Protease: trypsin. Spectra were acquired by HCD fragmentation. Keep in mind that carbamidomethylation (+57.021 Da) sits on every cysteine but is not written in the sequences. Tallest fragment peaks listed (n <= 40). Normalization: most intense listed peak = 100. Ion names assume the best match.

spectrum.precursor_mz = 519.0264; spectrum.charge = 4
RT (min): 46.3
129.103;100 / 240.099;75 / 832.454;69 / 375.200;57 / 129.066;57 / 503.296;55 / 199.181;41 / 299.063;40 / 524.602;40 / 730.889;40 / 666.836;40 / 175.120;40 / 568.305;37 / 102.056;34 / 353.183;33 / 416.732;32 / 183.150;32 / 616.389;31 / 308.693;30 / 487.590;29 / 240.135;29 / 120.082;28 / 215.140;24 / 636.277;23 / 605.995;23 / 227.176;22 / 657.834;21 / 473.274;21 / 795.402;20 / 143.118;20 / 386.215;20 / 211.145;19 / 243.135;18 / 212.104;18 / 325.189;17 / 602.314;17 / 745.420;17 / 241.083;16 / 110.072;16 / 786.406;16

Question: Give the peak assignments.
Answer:
175.120: y1
375.200: y3
503.296: y4
308.693: y5^2+
745.420: y6
832.454: y7
416.732: y7^2+
473.274: y8^2+
602.314: y10^2+
666.836: y11^2+
730.889: y12^2+
487.590: y12^3+
795.402: y13^2+
568.305: y14^3+
605.995: y15^3+
657.834: y11-H2O^2+
786.406: y13-H2O^2+
240.099: b2-H2O
241.083: b2-NH3
353.183: b3-H2O
102.056: a1
199.181: internal LL-CO
215.140: internal LE-CO
227.176: internal LL
243.135: internal LE

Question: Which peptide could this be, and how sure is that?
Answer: EQLLEKEEEISELKAER
Estimated confidence: near certain
Alternative assignments: none found